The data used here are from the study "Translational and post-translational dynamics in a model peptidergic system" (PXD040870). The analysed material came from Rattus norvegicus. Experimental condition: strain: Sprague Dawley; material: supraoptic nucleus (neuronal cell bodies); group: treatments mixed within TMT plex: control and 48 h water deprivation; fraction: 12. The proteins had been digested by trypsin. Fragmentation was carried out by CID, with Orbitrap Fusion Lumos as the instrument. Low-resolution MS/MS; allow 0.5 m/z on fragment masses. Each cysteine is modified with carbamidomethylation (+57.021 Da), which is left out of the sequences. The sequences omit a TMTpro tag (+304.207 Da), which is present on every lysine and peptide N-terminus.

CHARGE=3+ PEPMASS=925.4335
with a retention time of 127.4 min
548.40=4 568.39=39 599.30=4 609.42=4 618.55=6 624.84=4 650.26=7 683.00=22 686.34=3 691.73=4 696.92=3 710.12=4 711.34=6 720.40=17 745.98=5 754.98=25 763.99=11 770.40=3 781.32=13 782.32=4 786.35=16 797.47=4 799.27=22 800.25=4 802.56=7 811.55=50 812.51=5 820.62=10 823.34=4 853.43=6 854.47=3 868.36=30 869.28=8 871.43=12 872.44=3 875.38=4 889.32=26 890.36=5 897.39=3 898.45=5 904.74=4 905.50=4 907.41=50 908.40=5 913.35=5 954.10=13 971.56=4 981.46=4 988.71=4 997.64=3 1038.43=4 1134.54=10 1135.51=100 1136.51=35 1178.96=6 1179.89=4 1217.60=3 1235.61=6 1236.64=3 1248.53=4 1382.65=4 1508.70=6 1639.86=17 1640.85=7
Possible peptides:
  MYSIN(+0.98)GYTFGSLPGLSMCAEDR [likely]
Neutral mass: 2773.279 Da
Peaks accounted for:
568.39 → y10++
599.30 → b2
624.84 → y11++
650.26 → y5
686.34 → b3
696.92 → y13++
720.40 → b10++
754.98 → b11-H2O++
763.99 → b11++
770.40 → y14++
781.32 → y6
782.32 → y6 13C
799.27 → b4
800.25 → b4 13C
811.55 → b12-H2O++
820.62 → b12++
868.36 → y7
869.28 → y7 13C
954.10 → b15++
971.56 → b6
981.46 → y8
997.64 → b16++
1038.43 → y9
1134.54 → b7
1135.51 → y10
1136.51 → y10 13C
1217.60 → b8-H2O
1235.61 → b8
1236.64 → b8 13C
1248.53 → y11
1382.65 → b9
1508.70 → b11-H2O
1639.86 → b12